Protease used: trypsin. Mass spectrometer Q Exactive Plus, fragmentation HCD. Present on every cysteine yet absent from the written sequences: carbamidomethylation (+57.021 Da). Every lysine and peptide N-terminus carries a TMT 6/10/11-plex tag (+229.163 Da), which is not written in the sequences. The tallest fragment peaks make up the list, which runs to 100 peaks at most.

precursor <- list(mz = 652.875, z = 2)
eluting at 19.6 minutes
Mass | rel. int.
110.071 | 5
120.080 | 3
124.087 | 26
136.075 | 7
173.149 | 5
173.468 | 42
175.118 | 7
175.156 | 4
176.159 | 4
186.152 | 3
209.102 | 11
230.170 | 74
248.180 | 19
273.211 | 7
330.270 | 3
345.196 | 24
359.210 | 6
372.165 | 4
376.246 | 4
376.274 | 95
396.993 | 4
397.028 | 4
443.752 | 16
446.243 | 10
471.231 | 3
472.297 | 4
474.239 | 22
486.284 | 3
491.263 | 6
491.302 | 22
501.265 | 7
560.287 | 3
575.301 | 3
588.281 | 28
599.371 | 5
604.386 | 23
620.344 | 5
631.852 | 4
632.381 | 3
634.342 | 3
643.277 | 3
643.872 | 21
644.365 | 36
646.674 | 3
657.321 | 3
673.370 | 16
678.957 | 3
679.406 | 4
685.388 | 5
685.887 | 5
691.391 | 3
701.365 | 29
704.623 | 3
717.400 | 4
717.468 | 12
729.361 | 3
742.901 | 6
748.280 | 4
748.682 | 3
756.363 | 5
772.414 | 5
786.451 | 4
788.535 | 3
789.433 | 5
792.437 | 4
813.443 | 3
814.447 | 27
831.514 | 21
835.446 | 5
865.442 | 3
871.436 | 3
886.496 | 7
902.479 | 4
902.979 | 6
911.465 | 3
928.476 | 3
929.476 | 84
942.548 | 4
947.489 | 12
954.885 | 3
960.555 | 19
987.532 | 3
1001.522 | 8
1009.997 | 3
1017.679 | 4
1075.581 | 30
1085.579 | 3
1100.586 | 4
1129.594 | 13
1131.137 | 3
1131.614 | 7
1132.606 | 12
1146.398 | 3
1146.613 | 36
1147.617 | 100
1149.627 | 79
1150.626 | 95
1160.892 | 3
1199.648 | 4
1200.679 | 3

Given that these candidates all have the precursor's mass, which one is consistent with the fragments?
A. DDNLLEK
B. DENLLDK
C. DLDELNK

Option B. Matched fragment ions of the b and y series: 4 for A, 12 for B and 4 for C.

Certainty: very strong, 99%
Fragment assignments: {"y1": 376.27, "b6": 929.48, "tag ion": 230.17, "precursor-NH3^2+": 644.37, "b4": 701.37, "b3": 588.28, "b5": 814.45, "b1": 345.20, "y3": 604.39, "b2": 474.24, "y2": 491.30, "y5": 831.51, "precursor-H2O^2+": 643.87, "y6": 960.56, "a4": 673.37, "y4": 717.47, "a2": 446.24, "a5": 786.45, "y6-H2O": 942.55, "a3": 560.29, "b6-H2O": 911.47}